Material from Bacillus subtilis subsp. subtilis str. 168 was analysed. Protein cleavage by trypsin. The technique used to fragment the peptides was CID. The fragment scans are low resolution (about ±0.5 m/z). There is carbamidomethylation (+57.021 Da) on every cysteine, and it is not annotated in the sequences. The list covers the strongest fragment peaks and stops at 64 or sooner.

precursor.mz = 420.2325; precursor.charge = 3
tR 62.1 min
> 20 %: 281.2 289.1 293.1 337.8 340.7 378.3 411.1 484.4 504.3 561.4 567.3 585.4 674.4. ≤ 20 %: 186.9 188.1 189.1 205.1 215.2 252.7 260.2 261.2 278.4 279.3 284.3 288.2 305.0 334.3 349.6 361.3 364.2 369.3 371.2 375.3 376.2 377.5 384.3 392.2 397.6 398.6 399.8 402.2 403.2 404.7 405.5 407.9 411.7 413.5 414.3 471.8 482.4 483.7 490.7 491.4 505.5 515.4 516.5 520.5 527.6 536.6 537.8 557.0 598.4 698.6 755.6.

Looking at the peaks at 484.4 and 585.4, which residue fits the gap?
The gap is 101.0, which matches threonine (T), residue mass 101.0.

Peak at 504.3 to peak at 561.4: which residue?
Peak-to-peak difference 57.1; matches glycine (G), residue mass 57.0.

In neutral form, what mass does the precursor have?
It is 1257.676 Da, since (m/z − 1.00728) × 3 gives that value.

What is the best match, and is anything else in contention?
RVDITLGPEMK
Match probability: 0.99

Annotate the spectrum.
[(561.4, "y(5)"), (585.4, "b(5)"), (674.4, "y(6)"), (504.3, "y(4)"), (378.3, "b(7)²⁺"), (337.8, "y(6)²⁺"), (484.4, "b(4)"), (293.1, "b(5)²⁺"), (567.3, "b(5)-H2O"), (281.2, "y(5)²⁺"), (349.6, "b(6)²⁺"), (414.3, "precursor-H2O³⁺"), (252.7, "y(4)²⁺"), (698.6, "b(6)"), (755.6, "b(7)"), (505.5, "y(4)+i"), (491.4, "b(9)²⁺"), (371.2, "b(3)"), (557.0, "b(10)²⁺"), (261.2, "y(2)-NH3"), (260.2, "y(2)-H2O")]

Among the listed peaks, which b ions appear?
b3, b4, b5, b6, b7, b9 and b10.

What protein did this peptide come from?
Carbamoyl phosphate synthase pyrimidine-specific large chain (pyrAB, P25994), residues 895 to 905.